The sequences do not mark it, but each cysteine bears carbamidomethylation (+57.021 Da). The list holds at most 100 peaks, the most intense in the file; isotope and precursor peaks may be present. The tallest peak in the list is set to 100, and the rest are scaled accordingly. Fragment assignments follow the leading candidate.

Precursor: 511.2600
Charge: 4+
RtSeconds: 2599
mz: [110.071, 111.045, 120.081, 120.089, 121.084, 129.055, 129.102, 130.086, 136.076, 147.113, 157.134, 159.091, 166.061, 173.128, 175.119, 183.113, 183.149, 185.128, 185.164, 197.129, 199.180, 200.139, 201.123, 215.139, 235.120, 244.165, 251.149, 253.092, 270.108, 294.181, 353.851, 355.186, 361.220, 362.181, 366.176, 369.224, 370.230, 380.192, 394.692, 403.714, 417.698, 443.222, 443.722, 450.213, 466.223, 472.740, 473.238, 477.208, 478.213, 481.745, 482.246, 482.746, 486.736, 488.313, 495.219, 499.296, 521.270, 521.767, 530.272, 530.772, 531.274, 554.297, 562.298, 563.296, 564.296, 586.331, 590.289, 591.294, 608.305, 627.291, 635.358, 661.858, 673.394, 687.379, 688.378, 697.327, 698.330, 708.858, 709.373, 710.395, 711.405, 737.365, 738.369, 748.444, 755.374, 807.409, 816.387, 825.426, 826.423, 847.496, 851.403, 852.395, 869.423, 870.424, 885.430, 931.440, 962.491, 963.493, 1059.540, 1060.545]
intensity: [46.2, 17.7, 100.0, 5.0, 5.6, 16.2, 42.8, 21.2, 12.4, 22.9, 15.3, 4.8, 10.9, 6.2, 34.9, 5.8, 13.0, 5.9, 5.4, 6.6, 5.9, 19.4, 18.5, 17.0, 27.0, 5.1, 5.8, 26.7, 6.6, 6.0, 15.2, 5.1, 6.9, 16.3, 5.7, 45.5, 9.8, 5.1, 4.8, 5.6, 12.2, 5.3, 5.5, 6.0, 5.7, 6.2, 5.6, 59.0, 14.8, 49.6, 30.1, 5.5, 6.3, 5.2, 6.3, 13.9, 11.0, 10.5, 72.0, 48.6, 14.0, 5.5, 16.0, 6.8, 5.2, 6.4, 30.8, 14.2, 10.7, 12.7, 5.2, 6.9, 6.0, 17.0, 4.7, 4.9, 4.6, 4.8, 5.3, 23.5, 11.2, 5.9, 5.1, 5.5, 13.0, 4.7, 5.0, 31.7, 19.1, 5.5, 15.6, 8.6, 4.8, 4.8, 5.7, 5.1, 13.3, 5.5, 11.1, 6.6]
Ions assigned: H immonium (110.071) | F immonium (120.081) | F immonium isotope (121.084) | y1-H2O (129.102) | y1-NH3 (130.086) | Y immonium (136.076) | y1 (147.113) | a2 (215.139) | int. PH (235.120) | int. LH (251.149) | int. HD (253.092) | y2 (294.181) | y8+++ (353.851) | b3-H2O (362.181) | int. LHD (366.176) | b3 (380.192) | y7-H2O++ (472.740) | y7-H2O++ isotope (473.238) | b4-H2O (477.208) | b4-H2O isotope (478.213) | y7++ (481.745) | y7++ isotope (482.246) | y7++ 2nd isotope (482.746) | b4 (495.219) | y8-H2O++ (521.270) | y8-H2O++ isotope (521.767) | y8++ (530.272) | y8++ isotope (530.772) | y8++ 2nd isotope (531.274) | y4 (554.297) | int. RPYF (564.296) | b5-H2O (590.289) | b5-H2O isotope (591.294) | b5 (608.305) | y11-NH3++ (708.858) | y5 (710.395) | y5 isotope (711.405) | b6-H2O (737.365) | b6-H2O isotope (738.369) | b6 (755.374) | y6-H2O (807.409) | y6 (825.426) | y6 isotope (826.423) | b7-H2O (851.403) | b7-NH3 (852.395) | b7 (869.423) | b7 isotope (870.424) | y7 (962.491) | y7 isotope (963.493) | y8 (1059.540) | y8 isotope (1060.545)
Putative peptide: ELHDLFNLPHDRPYFK at M+1 [85%]; alternatively ELHDLFN(deam)LPHDRPYFK [5%]
The 1 Da shift has two readings: isotope or deamidation.
Elemental formula: C96H137N25O25 | Calculated monoisotopic mass: 2040.0217 Da | Share of listed intensity explained: 68% | Cleavages seen: 12 of 15 | Protein: Ufm1-specific protease 2 (UFSP2, Q9NUQ7) | Protein positions: 229-244 | Precursor neutral mass: 2041.011 Da (M+1 peak) | Residues the ladder does not order: E1-H3, P13-Y14

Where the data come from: Source species: Homo sapiens. The peptides come from proteins digested with trypsin. These are HCD spectra.